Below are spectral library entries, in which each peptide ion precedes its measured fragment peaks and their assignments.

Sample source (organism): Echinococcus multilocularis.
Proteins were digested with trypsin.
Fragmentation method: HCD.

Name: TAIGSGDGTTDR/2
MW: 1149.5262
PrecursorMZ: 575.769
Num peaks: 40
84.045 8
84.081 12
86.097 100 imm L/I
86.103 4
96.148 3
101.072 10
102.055 5
110.071 6
126.055 5
129.102 21
131.081 11 int GT-CO
136.076 9
138.055 5
143.118 3 int IG-CO
145.097 51 a2
157.133 9
159.076 8 int GT
171.112 9 int IG
173.076 4
173.092 62 b2
175.119 28 y1
241.156 4
258.145 4 int IGS
286.177 4 b3
302.653 14
391.193 5 y3
395.671 5 y8-H2O++
424.178 6 y9-H2O++
480.722 6 y10-H2O++
491.794 7
549.260 35 y5
593.329 6
605.297 4
664.285 7 y6
721.311 16 y7
751.420 13
808.343 21 y8
847.358 7 y9-H2O
865.364 84 y9
978.453 14 y10
Confidence: near certain

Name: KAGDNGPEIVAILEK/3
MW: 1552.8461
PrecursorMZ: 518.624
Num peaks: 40
110.072 48
120.081 76 b3-H2O++
129.102 100 y1-H2O
130.087 30 y1-NH3
136.076 84
143.118 17 int VA-CO
147.113 49 y1
155.082 28 int GP
157.133 25 int AI-CO
171.113 20 int VA
175.119 60
185.129 28 int AI
185.165 21
187.144 27
199.179 16
201.124 17
215.140 24 int EI-CO
227.103 25 int PE
233.165 16
240.135 22 b3-NH3
243.132 20 int EI
258.145 43 y2-H2O
276.156 42 y2
284.196 30 int IVA
299.062 29
302.640 33
383.215 21
389.240 58 y3
496.299 20
502.324 28 y4
526.226 30 b6-NH3
543.251 61 b6
573.362 77 y5
672.429 63 y6
710.397 24
752.320 18 b8-NH3
769.348 75 b8
775.391 19
785.521 20 y7
882.434 31 b9
Confidence: near certain

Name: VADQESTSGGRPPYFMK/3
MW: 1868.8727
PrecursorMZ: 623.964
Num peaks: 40
129.102 57 y1-H2O
130.086 41 y1-NH3
133.061 29
136.076 35 imm Y
143.118 100 a2
147.113 59 y1
159.076 32
171.113 65 b2
199.180 49
218.149 21
227.175 47
244.093 45 int DQ
249.160 27
272.161 16
278.152 34 y2
302.657 31
373.135 16 int DQE
431.259 18
570.286 19 y10++
664.336 31 y12++
664.829 25
728.852 32 y13++
759.435 22
777.353 17
782.389 33 y6
784.374 37 y14-NH3++
836.394 20
848.389 22
850.392 30 y15++
874.465 35
923.429 50
949.437 20
971.469 18
975.512 84
1020.485 24
1022.506 43
1052.531 27 y9
1139.571 37 y10
1240.615 17 y11
1327.625 29 y12
Confidence: near certain

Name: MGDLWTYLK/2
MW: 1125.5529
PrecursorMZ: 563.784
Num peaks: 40
84.045 14
84.081 29 imm K-NH3
86.097 100 imm L/I
87.056 8
101.072 11
102.056 9
104.053 83 imm M
110.072 25
120.081 90
129.102 39 y1-H2O
130.065 8
130.087 18 y1-NH3
136.076 46 imm Y
143.118 6
147.113 28 y1
159.092 27 imm W
161.075 6 a2
171.113 9
175.119 14
185.165 6
189.070 9 b2
201.124 20
216.157 14
219.149 15
233.129 8
235.119 7
237.124 5 int TY-CO
249.124 7
260.198 10 y2
265.119 7 int TY
277.119 5
283.145 9
302.648 10
304.097 22 b3
423.261 13 y3
433.188 5
524.309 15 y4
554.261 6
710.385 12 y5
995.518 7 y8
Confidence: near certain

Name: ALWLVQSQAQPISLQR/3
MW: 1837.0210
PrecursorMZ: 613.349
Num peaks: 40
129.103 13
130.065 4
136.076 13
147.113 6
155.081 4
157.134 20 a2
159.092 55 imm W
173.128 7 int IS-CO
175.119 20 y1
183.149 15 int PI-CO
185.129 13 b2
187.087 4
187.144 9
200.103 6 int QA
201.124 6 int IS
211.144 5 int PI
215.138 5
216.098 12 int QS
228.135 7 int VQ
272.176 9 int LW-CO
287.134 5 int SQA
300.171 11 int LW
327.129 6
357.219 8 y6++
371.208 25 b3
398.166 5
416.260 4 y3
484.292 14 b4
503.294 28 y4
583.363 7 b5
616.378 10 y5
628.340 6 y11++
680.334 5
696.409 5 y6-NH3
713.430 100 y6
824.471 6 y7-NH3
841.490 9 y7
866.415 7
912.527 10 y8
1127.618 6 y10
Confidence: near certain

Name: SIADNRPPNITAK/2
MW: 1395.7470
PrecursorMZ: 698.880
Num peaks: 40
110.072 7
120.081 6
129.102 37 y1-H2O
130.086 22 y1-NH3
136.076 6
147.113 41 y1
173.128 100 a2
175.119 12
200.140 5 y2-H2O
201.124 38 b2
218.150 26 y2
244.166 6 a3
272.162 5 b3
302.647 11
311.139 6
319.198 22 y3
341.218 5
505.792 15 y9++
539.783 4 b10++
598.823 5 y11++
657.329 14 b6
740.429 14 y7
765.357 8
961.484 5
965.480 16 b9
979.493 6
1010.585 9 y9
1011.555 5
1050.568 17 a10
1051.549 5
1078.562 8 b10
1125.607 7 y10
1135.583 6
1151.601 4
1179.615 13 b11
1180.601 4
1196.638 17 y11
1222.652 6 a12
1250.652 7 b12
1251.637 4
Confidence: near certain